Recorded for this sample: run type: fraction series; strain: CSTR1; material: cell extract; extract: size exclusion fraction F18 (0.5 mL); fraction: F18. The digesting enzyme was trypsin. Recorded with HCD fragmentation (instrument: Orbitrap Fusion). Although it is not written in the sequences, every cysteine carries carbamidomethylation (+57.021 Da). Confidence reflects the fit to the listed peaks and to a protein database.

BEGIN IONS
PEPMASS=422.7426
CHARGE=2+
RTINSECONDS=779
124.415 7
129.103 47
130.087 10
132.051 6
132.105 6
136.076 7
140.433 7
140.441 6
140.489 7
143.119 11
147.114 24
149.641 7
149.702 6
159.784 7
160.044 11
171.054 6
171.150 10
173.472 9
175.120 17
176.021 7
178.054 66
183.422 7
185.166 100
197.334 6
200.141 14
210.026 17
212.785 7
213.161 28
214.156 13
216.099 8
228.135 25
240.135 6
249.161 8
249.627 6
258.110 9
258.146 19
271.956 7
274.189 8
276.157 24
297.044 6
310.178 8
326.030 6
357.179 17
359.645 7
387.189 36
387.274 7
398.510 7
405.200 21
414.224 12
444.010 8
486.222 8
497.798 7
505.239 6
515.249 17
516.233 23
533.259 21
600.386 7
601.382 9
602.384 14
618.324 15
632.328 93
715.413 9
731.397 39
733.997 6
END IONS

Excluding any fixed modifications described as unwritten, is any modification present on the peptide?
Nope.

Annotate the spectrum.
129.103 is y1-H2O | 130.087 is y1-NH3 | 147.114 is y1 | 185.166 is a2 | 200.141 is internal VQ-CO | 213.161 is b2 | 228.135 is internal VQ | 258.110 is internal QE | 258.146 is y2-H2O | 276.157 is y2 | 357.179 is internal VQE | 387.189 is y3-H2O | 405.200 is y3 | 486.222 is internal VQEE | 515.249 is y4-H2O | 516.233 is y4-NH3 | 533.259 is y4 | 632.328 is y5 | 731.397 is y6

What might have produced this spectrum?
IVVQEEK
Assignment confidence: near certain

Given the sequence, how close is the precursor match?
With a calculated m/z of 422.7424, the error comes to +0.5 ppm.